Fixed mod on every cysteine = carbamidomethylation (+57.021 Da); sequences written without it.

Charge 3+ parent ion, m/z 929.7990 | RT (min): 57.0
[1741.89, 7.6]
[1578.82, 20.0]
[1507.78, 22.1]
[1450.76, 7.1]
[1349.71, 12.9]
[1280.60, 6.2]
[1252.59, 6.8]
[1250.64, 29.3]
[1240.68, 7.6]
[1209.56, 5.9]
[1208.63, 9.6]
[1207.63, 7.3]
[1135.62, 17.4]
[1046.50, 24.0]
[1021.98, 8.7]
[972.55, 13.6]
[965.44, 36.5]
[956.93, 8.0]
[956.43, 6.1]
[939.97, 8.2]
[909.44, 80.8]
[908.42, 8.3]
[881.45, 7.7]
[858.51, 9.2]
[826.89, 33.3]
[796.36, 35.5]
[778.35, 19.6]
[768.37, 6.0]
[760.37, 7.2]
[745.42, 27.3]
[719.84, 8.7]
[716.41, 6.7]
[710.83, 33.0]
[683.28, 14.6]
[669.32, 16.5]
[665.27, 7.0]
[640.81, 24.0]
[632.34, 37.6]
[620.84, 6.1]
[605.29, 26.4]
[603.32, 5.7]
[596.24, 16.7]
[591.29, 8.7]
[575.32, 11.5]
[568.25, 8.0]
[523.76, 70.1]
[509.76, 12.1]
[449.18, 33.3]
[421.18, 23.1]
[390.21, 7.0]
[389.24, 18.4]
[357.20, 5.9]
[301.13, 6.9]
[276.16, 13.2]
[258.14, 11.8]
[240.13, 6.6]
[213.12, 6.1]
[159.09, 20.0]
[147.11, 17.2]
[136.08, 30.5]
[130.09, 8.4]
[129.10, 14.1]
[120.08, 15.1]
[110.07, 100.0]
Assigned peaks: imm(H) 110.07 | b8 909.44 | b9++ 523.76 | y5 632.34 | b17++ 965.44 | b7 796.36 | b4 449.18 | b15++ 826.89 | b13-H2O++ 710.83 | imm(Y) 136.08 | y10 1250.64 | y6 745.42 | b10++ 605.29 | b9 1046.50 | b11++ 640.81 | a4 421.18 | y13 1507.78 | imm(W) 159.09 | y14 1578.82 | b7-H2O 778.35 | y3 389.24 | y9 1135.62 | y1 147.11 | b5 596.24 | b12++ 669.32 | imm(F) 120.08 | b6 683.28 | y1-H2O 129.10 | y8 972.55 | y2 276.16 | y11 1349.71 | y2-H2O 258.14 | y4 575.32 | y7 858.51 | b18++ 1021.98 | b13++ 719.84 | y1-NH3 130.09 | b16++ 908.42 | y16++ 939.97 | a5 568.25 | b17-NH3++ 956.93 | a8 881.45 | y15 1741.89 | b14-H2O++ 760.37 | y12 1450.76 | b6-H2O 665.27 | int. HY 301.13 | b11 1280.60 | b17-H2O++ 956.43 | a7 768.37 | b10 1209.56
Suggested sequence: [-17.0265]-QEAHFSLIHYAGTVDYNILGWLEK, 0.99
Modifications: cyclisation to pyroglutamate on the N-terminus
Monoisotopic mass: 2786.3704 Da
Share of listed intensity explained: 92%
From protein: Myosin-6 (MYH6, P13533)
Protein positions: 574-597
Neutral mass: 2786.375 Da
Order not fixed by the main ion series: Q1-H4

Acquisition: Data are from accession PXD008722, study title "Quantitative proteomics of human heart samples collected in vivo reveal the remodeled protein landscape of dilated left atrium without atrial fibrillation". Sample species: Homo sapiens. Sample conditions: material: right atrium biopsy; clinical group: mitral valve regurgitation; fraction: 5. The peptides come from proteins digested with trypsin. Instrument: Q Exactive, HCD.